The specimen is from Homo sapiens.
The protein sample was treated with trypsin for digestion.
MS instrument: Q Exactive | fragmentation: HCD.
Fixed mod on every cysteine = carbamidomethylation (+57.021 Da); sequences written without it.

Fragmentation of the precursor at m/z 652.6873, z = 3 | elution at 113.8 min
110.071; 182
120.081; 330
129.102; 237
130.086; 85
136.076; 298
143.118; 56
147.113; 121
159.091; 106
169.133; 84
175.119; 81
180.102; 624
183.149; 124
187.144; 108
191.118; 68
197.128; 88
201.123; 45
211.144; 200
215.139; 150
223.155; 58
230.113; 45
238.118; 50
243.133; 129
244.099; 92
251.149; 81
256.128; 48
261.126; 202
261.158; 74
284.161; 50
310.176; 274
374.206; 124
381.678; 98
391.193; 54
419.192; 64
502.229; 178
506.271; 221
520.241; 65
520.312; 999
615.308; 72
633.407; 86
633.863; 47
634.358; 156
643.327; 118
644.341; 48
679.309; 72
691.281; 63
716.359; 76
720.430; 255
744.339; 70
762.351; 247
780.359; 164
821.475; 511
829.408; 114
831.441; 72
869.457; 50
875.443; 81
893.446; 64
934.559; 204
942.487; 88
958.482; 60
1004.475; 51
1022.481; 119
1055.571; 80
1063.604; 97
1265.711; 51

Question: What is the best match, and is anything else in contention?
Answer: LM[Oxidation]PGTYTLEITSIPLYK (confident)

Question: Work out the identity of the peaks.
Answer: 129.10 is y1-H2O; 130.09 is y1-NH3; 136.08 is imm Y; 147.11 is y1; 183.15 is internal IP-CO; 187.14 is internal TL-CO; 197.13 is b2-CH4SO; 201.12 is internal SI; 211.14 is internal IP; 215.14 is internal TL; 238.12 is internal PGT-H2O; 243.13 is internal LE; 256.13 is internal PGT; 261.13 is b2; 310.18 is y2; 374.21 is internal PLY; 419.19 is internal PGTY; 520.24 is internal PGTYT; 520.31 is y4; 615.31 is b6-CH4SO; 679.31 is b6; 716.36 is b7-CH4SO; 720.43 is y6; 762.35 is b7-H2O; 780.36 is b7; 821.48 is y7; 893.45 is b8; 934.56 is y8; 958.48 is b9-CH4SO; 1004.48 is b9-H2O; 1022.48 is b9; 1063.60 is y9